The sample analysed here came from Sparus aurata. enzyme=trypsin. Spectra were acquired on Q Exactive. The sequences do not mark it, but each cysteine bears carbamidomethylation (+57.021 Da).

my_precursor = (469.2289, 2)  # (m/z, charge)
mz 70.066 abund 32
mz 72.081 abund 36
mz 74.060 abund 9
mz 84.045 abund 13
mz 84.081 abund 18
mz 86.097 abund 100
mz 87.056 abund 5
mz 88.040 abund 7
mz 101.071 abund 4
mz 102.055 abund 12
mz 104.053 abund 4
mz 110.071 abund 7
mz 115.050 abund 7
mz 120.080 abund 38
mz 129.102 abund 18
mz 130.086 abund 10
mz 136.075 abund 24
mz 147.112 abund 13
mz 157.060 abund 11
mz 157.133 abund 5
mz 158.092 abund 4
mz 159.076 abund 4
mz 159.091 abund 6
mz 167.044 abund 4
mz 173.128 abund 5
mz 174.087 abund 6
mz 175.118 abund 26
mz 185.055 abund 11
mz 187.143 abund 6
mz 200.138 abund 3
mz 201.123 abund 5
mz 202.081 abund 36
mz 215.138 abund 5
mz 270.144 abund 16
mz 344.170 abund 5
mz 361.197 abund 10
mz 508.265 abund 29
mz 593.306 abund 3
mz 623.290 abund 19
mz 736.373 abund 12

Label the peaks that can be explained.
86.097,imm. L/I
87.056,imm. N
88.040,imm. D
120.080,imm. F
158.092,y1-NH3+
159.091,imm. W
174.087,a2+
175.118,y1+
185.055,b2-NH3+
202.081,b2+
344.170,y2-NH3+
361.197,y2+
508.265,y3+
623.290,y4+
736.373,y5+

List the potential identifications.
SNLDFWR (secure, 99%)

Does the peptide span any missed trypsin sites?
No, none.

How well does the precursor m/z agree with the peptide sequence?
That is an error of -2.3 ppm, since the calculated m/z is 469.2300.

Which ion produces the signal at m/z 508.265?
The annotation at m/z 508.265 is y3+, which stands for the last 3 residues (FWR), charge 1+.